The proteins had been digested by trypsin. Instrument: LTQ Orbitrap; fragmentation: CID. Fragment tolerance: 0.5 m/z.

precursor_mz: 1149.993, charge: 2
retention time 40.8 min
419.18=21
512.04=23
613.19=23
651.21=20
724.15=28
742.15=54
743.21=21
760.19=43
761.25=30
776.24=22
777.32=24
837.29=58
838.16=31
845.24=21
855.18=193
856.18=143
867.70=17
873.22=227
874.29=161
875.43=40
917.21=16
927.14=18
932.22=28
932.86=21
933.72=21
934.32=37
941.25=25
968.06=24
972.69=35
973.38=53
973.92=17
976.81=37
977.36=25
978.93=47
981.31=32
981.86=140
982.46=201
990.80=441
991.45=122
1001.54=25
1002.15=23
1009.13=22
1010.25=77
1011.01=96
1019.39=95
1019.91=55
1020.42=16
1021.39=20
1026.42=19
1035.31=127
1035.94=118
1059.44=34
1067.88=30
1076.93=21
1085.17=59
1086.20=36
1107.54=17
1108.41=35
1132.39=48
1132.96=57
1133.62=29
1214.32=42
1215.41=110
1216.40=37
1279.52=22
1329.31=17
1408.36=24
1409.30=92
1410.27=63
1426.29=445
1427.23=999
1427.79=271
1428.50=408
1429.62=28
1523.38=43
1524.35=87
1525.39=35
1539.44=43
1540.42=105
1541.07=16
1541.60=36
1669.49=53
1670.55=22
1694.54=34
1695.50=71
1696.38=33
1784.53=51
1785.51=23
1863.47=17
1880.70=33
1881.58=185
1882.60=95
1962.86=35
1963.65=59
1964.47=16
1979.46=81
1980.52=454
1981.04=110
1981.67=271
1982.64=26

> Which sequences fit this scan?
- TELGDDEIPDGHEDGNWVGPF (0.99)

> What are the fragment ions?
419.18  y4
613.19  b6-H2O
742.15  b7-H2O
743.21  b7-H2O 13C
760.19  b7
776.24  y7
845.24  a8
855.18  b8-H2O
873.22  b8
874.29  b8 13C
990.80  b18++
1019.39  b19++
1035.31  y19++
1279.52  b12
1426.29  y13
1694.54  b16
1962.86  b18-NH3

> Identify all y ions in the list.
y4, y7, y13 and y19.